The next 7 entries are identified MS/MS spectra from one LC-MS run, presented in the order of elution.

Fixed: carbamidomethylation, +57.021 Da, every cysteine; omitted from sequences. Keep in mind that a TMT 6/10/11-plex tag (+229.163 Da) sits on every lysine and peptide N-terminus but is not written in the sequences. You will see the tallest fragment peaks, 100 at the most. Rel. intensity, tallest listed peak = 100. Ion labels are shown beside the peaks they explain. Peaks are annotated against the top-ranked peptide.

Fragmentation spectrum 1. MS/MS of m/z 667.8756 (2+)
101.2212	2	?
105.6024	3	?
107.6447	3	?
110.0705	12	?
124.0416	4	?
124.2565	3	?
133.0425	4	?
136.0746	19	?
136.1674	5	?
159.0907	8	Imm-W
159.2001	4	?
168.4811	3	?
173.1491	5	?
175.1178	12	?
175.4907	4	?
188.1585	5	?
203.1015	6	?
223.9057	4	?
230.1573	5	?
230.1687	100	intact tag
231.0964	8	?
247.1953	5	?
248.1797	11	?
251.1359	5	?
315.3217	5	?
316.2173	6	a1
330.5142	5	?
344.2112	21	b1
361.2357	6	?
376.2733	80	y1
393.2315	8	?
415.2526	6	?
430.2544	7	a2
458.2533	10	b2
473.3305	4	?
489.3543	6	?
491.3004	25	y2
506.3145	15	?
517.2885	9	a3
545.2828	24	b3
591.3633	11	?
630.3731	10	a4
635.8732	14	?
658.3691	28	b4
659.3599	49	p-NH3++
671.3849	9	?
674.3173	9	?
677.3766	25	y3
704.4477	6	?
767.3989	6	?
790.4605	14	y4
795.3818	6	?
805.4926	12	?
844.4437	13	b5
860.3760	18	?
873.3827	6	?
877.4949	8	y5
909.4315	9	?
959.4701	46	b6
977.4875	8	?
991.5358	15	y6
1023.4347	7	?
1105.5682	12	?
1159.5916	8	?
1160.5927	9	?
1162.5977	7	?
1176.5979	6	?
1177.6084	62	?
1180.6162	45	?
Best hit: NNSLWDK - 0.99
Mods: only the fixed ones
Chemical formula: C54[13C]8H97N13[15N]2O17
From protein: Long-chain-fatty-acid--CoA ligase (ACSL1, A0ABI7X0R7)
Measured neutral mass: 1333.737 Da

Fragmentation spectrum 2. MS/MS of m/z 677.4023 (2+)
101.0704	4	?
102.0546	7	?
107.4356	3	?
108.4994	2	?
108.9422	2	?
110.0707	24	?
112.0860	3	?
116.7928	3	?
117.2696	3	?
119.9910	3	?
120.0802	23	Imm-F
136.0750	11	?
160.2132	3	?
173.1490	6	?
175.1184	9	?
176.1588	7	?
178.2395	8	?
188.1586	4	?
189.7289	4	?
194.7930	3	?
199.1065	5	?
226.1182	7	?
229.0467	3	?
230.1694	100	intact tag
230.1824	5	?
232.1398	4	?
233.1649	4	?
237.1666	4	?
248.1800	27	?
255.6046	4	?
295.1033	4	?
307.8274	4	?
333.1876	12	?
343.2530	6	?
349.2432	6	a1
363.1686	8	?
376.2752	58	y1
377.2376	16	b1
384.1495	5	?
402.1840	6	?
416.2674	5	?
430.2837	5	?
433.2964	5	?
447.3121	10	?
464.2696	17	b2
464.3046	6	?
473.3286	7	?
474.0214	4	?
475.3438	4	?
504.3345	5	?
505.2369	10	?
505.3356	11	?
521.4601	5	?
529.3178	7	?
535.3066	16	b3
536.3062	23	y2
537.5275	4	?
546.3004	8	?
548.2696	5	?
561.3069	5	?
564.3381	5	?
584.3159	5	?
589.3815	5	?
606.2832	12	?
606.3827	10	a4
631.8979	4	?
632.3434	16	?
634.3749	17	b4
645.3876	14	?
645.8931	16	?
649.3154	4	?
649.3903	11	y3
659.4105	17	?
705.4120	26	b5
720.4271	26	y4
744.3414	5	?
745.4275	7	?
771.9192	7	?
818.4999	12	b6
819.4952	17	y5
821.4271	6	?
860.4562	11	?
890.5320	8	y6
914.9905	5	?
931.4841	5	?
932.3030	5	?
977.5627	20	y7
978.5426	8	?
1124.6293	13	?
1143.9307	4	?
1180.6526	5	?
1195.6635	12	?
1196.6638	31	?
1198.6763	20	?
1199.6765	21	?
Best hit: FSAVALCK - 0.99
Mods: only the fixed ones
Chemical formula: C56[13C]8H106N12[15N]2O15S
From protein: Ubiquitin carboxyl-terminal hydrolase (UCHL1, A0ABI7ZPN9)
Measured neutral mass: 1352.790 Da

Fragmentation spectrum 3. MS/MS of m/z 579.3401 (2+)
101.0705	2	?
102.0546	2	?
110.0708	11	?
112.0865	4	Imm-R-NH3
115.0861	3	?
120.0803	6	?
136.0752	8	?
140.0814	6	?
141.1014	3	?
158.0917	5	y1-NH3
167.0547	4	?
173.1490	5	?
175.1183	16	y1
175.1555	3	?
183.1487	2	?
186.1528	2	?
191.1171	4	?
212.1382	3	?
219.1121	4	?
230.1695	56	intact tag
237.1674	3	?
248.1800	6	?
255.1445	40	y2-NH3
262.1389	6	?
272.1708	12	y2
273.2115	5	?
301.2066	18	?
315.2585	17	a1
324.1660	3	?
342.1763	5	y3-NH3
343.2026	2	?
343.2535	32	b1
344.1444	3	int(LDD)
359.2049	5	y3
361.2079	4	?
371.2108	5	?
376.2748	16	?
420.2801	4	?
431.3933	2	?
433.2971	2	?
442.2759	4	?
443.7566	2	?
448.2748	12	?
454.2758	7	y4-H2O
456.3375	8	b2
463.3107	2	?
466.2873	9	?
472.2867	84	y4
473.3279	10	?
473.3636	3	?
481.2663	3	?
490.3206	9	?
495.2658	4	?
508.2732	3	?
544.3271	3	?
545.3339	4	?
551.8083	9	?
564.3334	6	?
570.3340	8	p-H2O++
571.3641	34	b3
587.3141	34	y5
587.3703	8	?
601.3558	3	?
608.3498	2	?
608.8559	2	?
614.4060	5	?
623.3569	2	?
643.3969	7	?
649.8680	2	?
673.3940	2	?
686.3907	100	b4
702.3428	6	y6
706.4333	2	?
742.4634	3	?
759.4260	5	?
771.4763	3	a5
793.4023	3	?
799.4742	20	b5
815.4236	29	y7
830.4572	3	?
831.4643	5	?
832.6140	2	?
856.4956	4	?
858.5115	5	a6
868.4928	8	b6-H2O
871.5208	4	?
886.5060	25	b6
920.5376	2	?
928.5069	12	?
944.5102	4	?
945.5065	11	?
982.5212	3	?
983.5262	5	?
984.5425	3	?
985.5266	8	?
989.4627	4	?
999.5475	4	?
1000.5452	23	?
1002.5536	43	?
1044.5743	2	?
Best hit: ILDDLSPR - 0.99
Mods: only the fixed ones
Chemical formula: C48[13C]4H89N12[15N]O16
From protein: Inter-alpha-trypsin inhibitor heavy chain 4 (ITIH4, A0ABI7XZM6)
Measured neutral mass: 1156.666 Da
Probable co-eluting peptide: TVNVVQFEPNK [z=3] - y1 376.2748, y2 490.3206, b3 544.3271, y3 587.3703, b4 643.3969, b5 742.4634

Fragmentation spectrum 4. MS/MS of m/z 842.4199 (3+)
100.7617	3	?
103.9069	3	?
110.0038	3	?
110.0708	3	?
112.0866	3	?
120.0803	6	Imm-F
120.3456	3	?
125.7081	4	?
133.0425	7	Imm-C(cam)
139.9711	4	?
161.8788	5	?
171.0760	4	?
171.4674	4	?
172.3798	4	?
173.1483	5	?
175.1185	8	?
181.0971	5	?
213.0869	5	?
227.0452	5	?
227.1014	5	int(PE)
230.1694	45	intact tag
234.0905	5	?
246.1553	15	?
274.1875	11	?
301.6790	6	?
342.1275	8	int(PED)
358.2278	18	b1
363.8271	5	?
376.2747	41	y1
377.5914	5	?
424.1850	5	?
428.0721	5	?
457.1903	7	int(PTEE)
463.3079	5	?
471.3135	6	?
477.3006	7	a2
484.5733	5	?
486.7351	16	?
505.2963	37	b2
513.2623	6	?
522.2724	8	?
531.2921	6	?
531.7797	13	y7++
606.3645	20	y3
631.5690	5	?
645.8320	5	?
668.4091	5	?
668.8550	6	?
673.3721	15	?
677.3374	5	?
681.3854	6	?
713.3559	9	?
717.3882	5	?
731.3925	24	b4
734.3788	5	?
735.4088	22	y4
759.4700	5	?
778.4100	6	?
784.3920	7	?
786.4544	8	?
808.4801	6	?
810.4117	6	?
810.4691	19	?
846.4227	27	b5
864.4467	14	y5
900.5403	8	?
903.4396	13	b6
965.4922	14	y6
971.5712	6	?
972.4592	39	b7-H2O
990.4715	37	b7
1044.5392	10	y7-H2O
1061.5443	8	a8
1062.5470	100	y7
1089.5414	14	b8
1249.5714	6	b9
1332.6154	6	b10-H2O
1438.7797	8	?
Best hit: QFPEDGSVCTLPTEETEK - 0.99
Mods: only the fixed ones
Chemical formula: C103[13C]8H175N23[15N]2O39S
From protein: Spondin-1 (SPON1, A0ABI7XIF1)
Measured neutral mass: 2524.238 Da

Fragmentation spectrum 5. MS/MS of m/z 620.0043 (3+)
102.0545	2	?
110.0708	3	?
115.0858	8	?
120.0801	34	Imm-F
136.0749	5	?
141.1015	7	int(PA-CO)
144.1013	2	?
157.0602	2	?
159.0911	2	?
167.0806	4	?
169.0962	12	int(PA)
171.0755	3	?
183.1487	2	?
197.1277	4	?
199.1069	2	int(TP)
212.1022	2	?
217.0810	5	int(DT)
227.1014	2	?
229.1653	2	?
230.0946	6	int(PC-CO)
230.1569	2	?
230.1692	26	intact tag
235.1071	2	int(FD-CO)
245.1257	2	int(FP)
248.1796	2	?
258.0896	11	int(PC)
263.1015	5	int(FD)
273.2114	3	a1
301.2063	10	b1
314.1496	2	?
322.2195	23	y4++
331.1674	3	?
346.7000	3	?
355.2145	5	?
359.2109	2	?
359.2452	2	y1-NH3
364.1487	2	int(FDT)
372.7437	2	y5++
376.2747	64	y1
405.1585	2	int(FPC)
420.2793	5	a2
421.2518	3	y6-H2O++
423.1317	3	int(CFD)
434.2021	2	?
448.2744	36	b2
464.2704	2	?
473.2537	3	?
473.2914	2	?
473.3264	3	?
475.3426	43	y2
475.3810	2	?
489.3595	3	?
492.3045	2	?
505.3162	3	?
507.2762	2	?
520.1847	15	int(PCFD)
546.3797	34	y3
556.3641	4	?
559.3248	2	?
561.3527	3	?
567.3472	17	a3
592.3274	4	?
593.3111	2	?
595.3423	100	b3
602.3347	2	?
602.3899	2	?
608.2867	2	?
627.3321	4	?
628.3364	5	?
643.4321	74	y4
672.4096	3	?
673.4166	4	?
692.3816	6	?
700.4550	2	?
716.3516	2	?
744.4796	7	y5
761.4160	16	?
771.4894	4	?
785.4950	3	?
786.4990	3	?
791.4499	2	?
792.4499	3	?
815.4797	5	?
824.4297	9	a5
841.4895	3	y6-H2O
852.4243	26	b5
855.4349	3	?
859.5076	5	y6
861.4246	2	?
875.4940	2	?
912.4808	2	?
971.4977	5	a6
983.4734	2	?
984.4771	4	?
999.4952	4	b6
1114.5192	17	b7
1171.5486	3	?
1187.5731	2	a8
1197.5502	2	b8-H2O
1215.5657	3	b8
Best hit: AFFPCFDTPAVK - 0.99
Mods: only the fixed ones
Chemical formula: C83[13C]8H134N16[15N]2O21S
From protein: Peptidase M1 leukotriene A4 hydrolase/aminopeptidase C-terminal domain-containing protein (RNPEP, A0ABI7YND1)
Measured neutral mass: 1856.991 Da

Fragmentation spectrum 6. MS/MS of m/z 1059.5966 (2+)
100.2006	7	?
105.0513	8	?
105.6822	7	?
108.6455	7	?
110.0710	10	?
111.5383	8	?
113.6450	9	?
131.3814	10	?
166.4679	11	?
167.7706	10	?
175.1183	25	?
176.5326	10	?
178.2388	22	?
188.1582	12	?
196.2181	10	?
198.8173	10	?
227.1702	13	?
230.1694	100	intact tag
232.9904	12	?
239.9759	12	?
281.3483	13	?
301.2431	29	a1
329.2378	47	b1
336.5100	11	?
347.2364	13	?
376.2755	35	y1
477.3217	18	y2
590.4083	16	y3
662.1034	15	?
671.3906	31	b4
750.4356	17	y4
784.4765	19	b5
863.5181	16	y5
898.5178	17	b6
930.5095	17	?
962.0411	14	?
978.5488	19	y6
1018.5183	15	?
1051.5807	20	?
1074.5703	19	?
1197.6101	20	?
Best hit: VVNEINIEDLCLTK - 0.99
Mods: only the fixed ones
Chemical formula: C87[13C]8H162N20[15N]2O29S
Measured neutral mass: 2117.179 Da

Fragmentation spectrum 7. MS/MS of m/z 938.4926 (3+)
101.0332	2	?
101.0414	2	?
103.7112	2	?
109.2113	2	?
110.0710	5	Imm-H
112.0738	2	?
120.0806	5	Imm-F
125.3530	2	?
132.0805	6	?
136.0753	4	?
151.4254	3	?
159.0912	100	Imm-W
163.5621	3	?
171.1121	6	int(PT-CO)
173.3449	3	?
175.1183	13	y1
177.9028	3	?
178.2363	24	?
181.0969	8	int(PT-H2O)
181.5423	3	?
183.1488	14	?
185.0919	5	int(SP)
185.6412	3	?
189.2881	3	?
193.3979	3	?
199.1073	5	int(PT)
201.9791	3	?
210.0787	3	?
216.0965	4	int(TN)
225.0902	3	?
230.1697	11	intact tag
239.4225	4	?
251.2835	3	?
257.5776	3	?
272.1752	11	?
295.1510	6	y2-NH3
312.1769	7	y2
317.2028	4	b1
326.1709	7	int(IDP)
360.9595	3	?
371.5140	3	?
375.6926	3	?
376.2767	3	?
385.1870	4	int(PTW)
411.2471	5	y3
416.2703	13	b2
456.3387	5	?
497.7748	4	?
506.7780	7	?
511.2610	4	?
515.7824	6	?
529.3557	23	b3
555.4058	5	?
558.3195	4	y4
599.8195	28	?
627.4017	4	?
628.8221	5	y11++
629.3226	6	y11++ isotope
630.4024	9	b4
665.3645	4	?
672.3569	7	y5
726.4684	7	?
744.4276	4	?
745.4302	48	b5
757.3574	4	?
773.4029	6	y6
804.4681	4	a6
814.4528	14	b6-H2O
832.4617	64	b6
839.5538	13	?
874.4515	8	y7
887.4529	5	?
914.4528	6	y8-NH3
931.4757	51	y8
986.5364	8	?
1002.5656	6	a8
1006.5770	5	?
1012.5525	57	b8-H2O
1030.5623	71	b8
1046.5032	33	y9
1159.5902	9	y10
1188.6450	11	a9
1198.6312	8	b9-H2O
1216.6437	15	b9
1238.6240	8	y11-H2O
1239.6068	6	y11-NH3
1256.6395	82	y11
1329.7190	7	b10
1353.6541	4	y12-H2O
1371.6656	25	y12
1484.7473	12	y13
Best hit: SVLTDSPTWIIDPIDGTTNFVHR - 0.99
Mods: only the fixed ones
Chemical formula: C124[13C]4H198N31[15N]O39
From protein: Inositol-1-monophosphatase (IMPA1, A0ABI7W7E2)
Measured neutral mass: 2812.456 Da

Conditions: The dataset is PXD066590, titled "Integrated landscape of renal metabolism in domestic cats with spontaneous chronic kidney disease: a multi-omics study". The sample is from Felis catus. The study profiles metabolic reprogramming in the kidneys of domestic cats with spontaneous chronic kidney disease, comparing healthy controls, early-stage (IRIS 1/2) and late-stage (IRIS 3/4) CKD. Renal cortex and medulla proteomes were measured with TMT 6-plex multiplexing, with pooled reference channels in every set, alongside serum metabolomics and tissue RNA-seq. Protease for the digest: trypsin. Spectra were acquired on Orbitrap Fusion Lumos.